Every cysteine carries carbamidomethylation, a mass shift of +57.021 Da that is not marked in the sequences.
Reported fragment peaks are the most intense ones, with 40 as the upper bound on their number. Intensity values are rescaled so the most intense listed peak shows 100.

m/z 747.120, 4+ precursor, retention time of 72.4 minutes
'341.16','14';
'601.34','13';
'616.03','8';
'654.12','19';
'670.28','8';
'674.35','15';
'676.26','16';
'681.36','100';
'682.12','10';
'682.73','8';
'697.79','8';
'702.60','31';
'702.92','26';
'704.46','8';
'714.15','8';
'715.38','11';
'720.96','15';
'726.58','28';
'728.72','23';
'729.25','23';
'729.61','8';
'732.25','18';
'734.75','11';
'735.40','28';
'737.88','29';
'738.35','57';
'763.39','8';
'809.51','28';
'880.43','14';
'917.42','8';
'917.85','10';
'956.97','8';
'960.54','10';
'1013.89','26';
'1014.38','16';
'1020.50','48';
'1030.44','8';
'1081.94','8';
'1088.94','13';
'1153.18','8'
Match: KAPAVASQAPALGDGEKLESNAAQPDYMR
Confidence in the match: 90%
Chemical formula: C127H205N37O44S
Monoisotopic mass: 2984.4662 Da
Backbone bonds with an ion: 6 of 28
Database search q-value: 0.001
Taxon: Prymnesium parvum
Precursor neutral mass: 2984.451 Da
Residues whose order the peaks leave open: K1-A9, P10-E16, K17-E19, S20-A22, P25-R29
Fragment annotation:
341.16,y5^2
681.36,y5
702.92,b22^3
726.58,b23^3
732.25,b16^2
735.40,b8-H2O
809.51,y6
880.43,y7
917.85,b19^2
1081.94,y20^2
1153.18,b24^2

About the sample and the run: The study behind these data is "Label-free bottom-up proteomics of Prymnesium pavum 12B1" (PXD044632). The specimen is from Prymnesium parvum. Sample details: strain: 12B1; material: lyophilized cell pellet; extract: tryptic peptides (urea/SDS lysate). Proteins were digested with trypsin. Spectra from Orbitrap Fusion, fragmentation method CID. Fragment masses are of low resolution, good to about 0.5 m/z.